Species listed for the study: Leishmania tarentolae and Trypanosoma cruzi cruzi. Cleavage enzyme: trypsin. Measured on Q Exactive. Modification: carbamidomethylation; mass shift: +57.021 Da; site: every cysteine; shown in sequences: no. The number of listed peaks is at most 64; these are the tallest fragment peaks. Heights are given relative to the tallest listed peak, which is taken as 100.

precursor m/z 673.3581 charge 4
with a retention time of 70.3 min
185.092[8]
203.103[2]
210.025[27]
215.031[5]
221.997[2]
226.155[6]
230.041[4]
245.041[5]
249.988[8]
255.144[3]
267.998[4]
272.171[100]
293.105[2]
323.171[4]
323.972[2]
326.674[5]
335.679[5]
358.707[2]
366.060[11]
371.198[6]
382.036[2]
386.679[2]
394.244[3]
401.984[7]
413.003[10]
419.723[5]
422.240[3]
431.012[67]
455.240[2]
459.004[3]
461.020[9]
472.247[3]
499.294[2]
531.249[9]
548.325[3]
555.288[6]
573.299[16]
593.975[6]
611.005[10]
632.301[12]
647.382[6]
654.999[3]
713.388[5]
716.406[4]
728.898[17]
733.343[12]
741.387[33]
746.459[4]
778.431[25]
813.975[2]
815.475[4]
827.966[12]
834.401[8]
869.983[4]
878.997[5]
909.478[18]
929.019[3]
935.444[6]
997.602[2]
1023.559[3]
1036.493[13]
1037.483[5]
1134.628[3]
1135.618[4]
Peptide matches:
#1 RSVETPAPAPKPPQVVTTTTTGSDPR 99%
Modified residues: none | Chemical formula: C115H192N34O40 | Monoisotopic mass: 2689.4035 Da | Precursor error: -0.1 ppm | Matched intensity: 61% | Bonds covered: 16 of 25 | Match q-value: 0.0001 | Observed mass: 2689.403 Da | Order not fixed by the main ion series: R1-E4, P10-K11, P12-Q14, G22-D24, P25-R26
Interpreted peaks: int TT-H2O at 185.092; int TT at 203.103; int PK at 226.155; y2-NH3+ at 255.144; y2+ at 272.171; int PPQ at 323.171; b6-H2O++ at 326.674; b6++ at 335.679; b7++ at 371.198; int PAPK at 394.244; b8++ at 419.723; int PPQV at 422.240; b9++ at 455.240; b4+ at 472.247; y5+ at 531.249; b5-H2O+ at 555.288; b5+ at 573.299; y6+ at 632.301; int PKPPQV at 647.382; a7+ at 713.388; b14++ at 728.898; y7+ at 733.343; b7+ at 741.387; b15++ at 778.431; b16++ at 827.966; y8+ at 834.401; b17-NH3++ at 869.983; b9+ at 909.478; b18++ at 929.019; y9+ at 935.444; y10+ at 1036.493; b11+ at 1134.628